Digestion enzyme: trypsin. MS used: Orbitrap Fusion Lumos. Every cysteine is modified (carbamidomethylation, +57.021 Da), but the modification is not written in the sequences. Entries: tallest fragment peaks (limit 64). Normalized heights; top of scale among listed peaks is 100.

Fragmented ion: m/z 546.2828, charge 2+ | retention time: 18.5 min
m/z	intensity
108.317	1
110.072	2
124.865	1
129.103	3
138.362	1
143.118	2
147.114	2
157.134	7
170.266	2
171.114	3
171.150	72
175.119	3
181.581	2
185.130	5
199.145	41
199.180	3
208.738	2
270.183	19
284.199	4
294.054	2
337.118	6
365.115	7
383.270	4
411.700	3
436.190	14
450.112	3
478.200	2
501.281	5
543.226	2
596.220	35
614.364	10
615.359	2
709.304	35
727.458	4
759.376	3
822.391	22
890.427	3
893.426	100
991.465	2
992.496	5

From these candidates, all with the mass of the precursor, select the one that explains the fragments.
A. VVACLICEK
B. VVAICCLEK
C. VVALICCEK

Final answer: C, VVALICCEK. Per candidate, the matched b and y ions number 8 for A, 9 for B and 11 for C.

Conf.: 0.99
Labelled peaks:
- y1-18, 129.103
- internal-VA-28, 143.118
- y1, 147.114
- internal-AL-28, 157.134
- internal-VA, 171.114
- a2, 171.150
- internal-AL, 185.130
- b2, 199.145
- b3, 270.183
- internal-VAL, 284.199
- b4, 383.270
- y6^2+, 411.700
- y3, 436.190
- internal-CCE, 450.112
- y4, 596.220
- y5, 709.304
- y6, 822.391
- y7, 893.426
- y8, 992.496